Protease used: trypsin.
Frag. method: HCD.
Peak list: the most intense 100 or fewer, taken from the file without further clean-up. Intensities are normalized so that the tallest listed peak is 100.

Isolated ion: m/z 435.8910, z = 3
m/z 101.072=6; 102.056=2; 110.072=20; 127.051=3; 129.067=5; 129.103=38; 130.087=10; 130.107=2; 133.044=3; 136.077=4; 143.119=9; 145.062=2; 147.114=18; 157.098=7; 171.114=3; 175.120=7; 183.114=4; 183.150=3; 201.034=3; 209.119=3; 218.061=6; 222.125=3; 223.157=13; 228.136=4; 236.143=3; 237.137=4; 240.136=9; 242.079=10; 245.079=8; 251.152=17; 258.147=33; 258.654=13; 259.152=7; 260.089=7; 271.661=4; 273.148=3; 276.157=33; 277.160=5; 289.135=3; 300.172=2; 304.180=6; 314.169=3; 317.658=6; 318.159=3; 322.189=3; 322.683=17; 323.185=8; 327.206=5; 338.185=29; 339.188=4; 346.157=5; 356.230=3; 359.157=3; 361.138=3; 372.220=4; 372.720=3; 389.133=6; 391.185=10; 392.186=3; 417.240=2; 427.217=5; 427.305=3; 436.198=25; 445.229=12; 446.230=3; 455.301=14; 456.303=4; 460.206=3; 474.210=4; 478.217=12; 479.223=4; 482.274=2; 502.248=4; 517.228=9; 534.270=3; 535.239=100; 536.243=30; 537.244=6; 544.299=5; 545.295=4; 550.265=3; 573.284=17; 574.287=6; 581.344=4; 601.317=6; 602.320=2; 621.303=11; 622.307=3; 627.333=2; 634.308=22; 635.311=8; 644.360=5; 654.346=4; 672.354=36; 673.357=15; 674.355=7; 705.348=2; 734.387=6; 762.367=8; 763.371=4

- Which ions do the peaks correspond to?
  147.114 (y1 +K), 276.157 (y2 +E), 391.185 (y3 +D), 478.217 (y4 +S), 535.239 (y5 +G), 634.308 (y6 +V), 317.658 (y6++), 705.348 (y7 +A), 762.367 (y8 +G), 218.061 (b2 +GC(+57.02)), 346.157 (b3 +K), 445.229 (b4 +V), 544.299 (b5 +V), 601.317 (b6 +G), 672.354 (b7 +A), 129.103 (y1-H2O), 130.087 (y1-NH3), 258.147 (y2-H2O), 460.206 (y4-H2O), 517.228 (y5-H2O), 427.217 (b4-H2O), 654.346 (b7-H2O), 644.360 (a7), 101.072 (int. GA-CO), 127.051 (int. GS-H2O), 129.067 (int. GA), 143.119 (int. AV-CO), 145.062 (int. GS), 157.098 (int. VG), 171.114 (int. AV), 228.136 (int. VGA), 242.079 (int. GSD-H2O), 245.079 (int. DE), 260.089 (int. GSD), 289.135 (int. C(+57.02)K), 327.206 (int. VVGA), 359.157 (int. VGSD), 389.133 (int. GSDE), 102.056 (imm. E), 133.044 (imm. C(cam)), 130.107 (y1-H2O M+1), 259.152 (y2-H2O M+1), 277.160 (y2 M+1), 318.159 (y6++ M+1), 392.186 (y3 M+1), 446.230 (b4 M+1), 479.223 (y4 M+1), 536.243 (y5 M+1), 537.244 (y5 M+2), 602.320 (b6 M+1), 635.311 (y6 M+1), 673.357 (b7 M+1), 674.355 (b7 M+2), 763.371 (y8 M+1)

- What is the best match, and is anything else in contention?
  GC(+57.02)KVVGAVGSDEK
Assignment confidence: very high, 99%
Close rivals: nothing close